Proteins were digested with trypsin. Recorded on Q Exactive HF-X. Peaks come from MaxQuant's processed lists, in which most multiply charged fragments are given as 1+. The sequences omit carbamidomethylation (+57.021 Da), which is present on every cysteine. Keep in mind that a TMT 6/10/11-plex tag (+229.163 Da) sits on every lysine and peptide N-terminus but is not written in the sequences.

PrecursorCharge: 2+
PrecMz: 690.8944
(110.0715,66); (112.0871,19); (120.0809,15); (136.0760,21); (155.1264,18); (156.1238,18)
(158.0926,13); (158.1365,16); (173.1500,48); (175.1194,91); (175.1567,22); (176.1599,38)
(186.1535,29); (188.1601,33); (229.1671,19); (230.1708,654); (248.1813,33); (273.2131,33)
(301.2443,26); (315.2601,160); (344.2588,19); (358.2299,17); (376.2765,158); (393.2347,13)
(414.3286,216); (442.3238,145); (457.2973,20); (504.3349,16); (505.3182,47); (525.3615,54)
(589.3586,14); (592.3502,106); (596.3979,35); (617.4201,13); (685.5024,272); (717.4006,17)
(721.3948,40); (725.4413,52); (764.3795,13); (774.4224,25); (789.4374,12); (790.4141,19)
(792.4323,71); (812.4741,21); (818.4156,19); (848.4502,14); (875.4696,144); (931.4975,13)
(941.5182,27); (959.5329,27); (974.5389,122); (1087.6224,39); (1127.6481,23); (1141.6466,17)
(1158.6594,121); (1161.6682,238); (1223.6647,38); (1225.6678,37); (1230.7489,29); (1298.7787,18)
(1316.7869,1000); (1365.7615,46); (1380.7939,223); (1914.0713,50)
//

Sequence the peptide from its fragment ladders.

The neutral mass calculated from the precursor m/z 690.8944 and charge 2+ is 1379.774 Da.

From a start of water plus a proton (19.018), the y ions read from the C-terminal end:
y1 376.2765: +357.2587 = K(+229.16)
y2 505.3182: +129.0417 = E
y3 592.3502: +87.0320 = S
y4 721.3948: +129.0446 = E
y5 792.4323: +71.0375 = A
From: last y ion; to: whole peptide (MH+); difference: 588.35 = unidentified residues

b series, N-terminal residue first, counted from a proton (1.007):
b2 442.3238: +441.3165 = a gap consistent with L/I + V, after taking off the terminal +229.16
b3 589.3586: +147.0348 = M(+15.99)
b5 789.4374: +200.0788 = a gap consistent with A + E
Step from the final b ion to the whole peptide (MH+ - H2O): 573.33 = unidentified residues

Together the steps give {441.3165}M(+15.99)AESEK, with each open stretch written as its mass.

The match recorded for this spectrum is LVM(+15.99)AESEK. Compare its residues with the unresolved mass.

441.3165: (+229.16)-LV, 441.315 by calculation
Total: 1379.774 Da calculated, 1379.774 Da from the precursor.

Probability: 0.99
What each peak is: y1 at 376.2765, y2 at 505.3182, y3 at 592.3502, y4 at 721.3948, y5 at 792.4323, b2 at 442.3238, b3 at 589.3586, b5 at 789.4374, y5-H2O at 774.4224, y6-CH4SO at 875.4696, y7-CH4SO at 974.5389, b3-CH4SO at 525.3615, b4-CH4SO at 596.3979, b5-CH4SO at 725.4413, b6-CH4SO at 812.4741, b7-CH4SO at 941.5182, a1 at 315.2601, a2 at 414.3286, cleaved tag at 230.1708